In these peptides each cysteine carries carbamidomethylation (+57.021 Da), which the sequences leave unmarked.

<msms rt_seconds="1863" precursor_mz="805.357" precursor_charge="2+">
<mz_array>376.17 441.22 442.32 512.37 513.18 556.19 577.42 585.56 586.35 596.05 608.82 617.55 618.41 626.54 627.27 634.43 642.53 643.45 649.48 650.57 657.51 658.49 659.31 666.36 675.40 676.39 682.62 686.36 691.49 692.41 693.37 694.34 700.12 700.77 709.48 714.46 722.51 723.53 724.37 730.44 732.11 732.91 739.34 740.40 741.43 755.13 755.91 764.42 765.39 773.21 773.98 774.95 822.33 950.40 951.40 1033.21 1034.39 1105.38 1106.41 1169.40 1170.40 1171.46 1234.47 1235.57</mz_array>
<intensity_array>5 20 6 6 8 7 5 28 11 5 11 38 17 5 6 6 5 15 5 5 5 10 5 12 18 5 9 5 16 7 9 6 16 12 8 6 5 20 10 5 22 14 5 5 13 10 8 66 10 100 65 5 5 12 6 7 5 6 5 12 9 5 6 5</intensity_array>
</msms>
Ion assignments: 617.55 y9^2+, 441.22 y3, 675.40 y10^2+ or y5-18, 950.40 y7, 1169.40 b9, 666.36 y10-18^2+, 693.37 y5, 1170.40 b9 M+1, 513.18 b4, 556.19 y4, 1234.47 y9, 442.32 y3 M+1, 951.40 y7 M+1, 1235.57 y9 M+1, 376.17 b3, 822.33 y6
Peptide: YPDHM(+15.99)KQ(+0.98)HDFFK - 95%
Mods: oxidation on M5 and deamidation on Q7; Formula: C74H100N18O21S; Intensity explained: 22%; Cleavages seen: 7 of 11; From protein: Green fluorescent protein (GFP, P42212); Location: 74-85; Protein's organism: Aequorea victoria; Precursor neutral mass: 1608.699 Da

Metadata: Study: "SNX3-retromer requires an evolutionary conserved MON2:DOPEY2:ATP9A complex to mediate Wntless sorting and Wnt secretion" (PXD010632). The sample derives from Homo sapiens. Conditions of this sample: strain: RPE-1; material: cell lysate; extract: GFP nanotrap immunoprecipitation; silac channels: GFP (light), GFP-SNX3 (medium), GFP-SNX12 (heavy). The protease here was trypsin. Measured on LTQ Orbitrap Velos (CID). Fragment m/z values are accurate only to about 0.5.